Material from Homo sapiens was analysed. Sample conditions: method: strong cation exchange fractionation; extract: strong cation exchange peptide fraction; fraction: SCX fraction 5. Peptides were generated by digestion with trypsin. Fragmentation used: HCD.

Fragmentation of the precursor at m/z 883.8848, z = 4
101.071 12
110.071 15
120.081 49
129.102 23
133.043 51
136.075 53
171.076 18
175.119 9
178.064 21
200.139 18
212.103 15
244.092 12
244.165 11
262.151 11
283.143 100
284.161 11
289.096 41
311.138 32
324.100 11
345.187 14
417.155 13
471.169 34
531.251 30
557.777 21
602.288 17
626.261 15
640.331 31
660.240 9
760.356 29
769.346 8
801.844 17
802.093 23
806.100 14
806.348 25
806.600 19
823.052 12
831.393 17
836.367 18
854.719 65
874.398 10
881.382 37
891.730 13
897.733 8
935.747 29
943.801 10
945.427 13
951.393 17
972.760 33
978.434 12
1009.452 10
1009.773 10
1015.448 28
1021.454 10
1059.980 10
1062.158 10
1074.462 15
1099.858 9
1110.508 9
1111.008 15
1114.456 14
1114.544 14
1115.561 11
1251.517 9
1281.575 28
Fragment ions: {"imm Q": 101.071, "imm H": 110.071, "imm F": 120.081, "imm C(cam)": 133.043, "imm Y": 136.075, "y1": 175.119, "internal PN": 212.103, "internal NE": 244.092, "y2": 262.151, "a2": 283.143, "internal C[+57.0215]Q": 289.096, "b2": 311.138, "internal YC[+57.0215]": 324.100, "y3-H2O": 345.187, "internal C[+57.0215]QQ": 417.155, "b3": 471.169, "y10 2+": 626.261, "y27 4+": 806.100, "y27 4+ isotope": 806.348, "y27 4+ 2nd isotope": 806.600, "y7": 836.367, "y22 3+": 854.719, "y15 2+": 881.382, "y23 3+": 897.733, "y24 3+": 935.747, "y16 2+": 945.427, "y8": 951.393, "y25 3+": 978.434, "y17 2+": 1009.452, "y18 2+": 1059.980, "y27 3+": 1074.462, "y19 2+": 1110.508, "y19 2+ isotope": 1111.008, "y9": 1114.456, "y10": 1251.517, "y22 2+": 1281.575}
Best hit: FYC[+57.0215]QQNEPNMTTQKGPENLHYDQGC[+57.0215]QTSR picked at isotope +1
Confidence: 0.90
Lower-ranked matches: none close
Modifications: carbamidomethylation on C3 and carbamidomethylation on C25
Molecular formula: C146H219N45O52S3
Bonds covered: 17 of 28
Protein match: Zinc finger MYM-type protein 2 (ZMYM2, Q9UBW7)
Location: 799-827